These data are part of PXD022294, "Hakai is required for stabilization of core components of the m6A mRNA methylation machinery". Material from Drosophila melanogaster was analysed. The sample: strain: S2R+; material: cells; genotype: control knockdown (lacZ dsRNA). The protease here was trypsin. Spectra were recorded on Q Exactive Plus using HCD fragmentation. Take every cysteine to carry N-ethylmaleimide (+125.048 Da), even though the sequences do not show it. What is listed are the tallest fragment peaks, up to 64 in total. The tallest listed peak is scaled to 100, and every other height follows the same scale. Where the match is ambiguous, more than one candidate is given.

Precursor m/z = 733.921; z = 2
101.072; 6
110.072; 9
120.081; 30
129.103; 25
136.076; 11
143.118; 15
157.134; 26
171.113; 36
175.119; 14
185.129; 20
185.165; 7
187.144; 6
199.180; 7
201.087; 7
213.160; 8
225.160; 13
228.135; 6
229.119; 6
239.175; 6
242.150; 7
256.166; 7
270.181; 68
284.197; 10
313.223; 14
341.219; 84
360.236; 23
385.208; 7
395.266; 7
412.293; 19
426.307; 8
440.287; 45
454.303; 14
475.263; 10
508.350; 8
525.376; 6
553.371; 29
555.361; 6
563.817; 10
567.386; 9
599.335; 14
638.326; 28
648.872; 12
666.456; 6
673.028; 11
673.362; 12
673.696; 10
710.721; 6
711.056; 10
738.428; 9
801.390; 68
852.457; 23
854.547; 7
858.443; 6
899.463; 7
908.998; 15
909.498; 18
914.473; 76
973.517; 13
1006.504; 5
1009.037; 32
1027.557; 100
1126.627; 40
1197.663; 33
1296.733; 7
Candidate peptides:
1. GLVAVLLYYDGRK: 99%
Modified residues: none
Chemical formula: C69H111N17O18
Monoisotopic mass: 1465.8293 Da
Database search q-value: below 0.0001
Organism: Drosophila melanogaster
Precursor neutral mass: 1465.827 Da
Fragment assignments: 129.103 y1-H2O+ | 136.076 immonium Y | 143.118 a2+ | 171.113 b2+ | 185.165 internal-LV-CO | 213.160 internal-LV | 270.181 b3+ | 284.197 internal-LVA | 313.223 a4+ | 341.219 b4+ | 360.236 y3+ | 412.293 a5+ | 440.287 b5+ | 475.263 y4+ | 525.376 a6+ | 553.371 b6+ | 563.817 y9++ | 599.335 y10++ | 638.326 y5+ | 648.872 y11++ | 666.456 b7+ | 801.390 y6+ | 914.473 y7+ | 1027.557 y8+ | 1126.627 y9+ | 1197.663 y10+ | 1296.733 y11+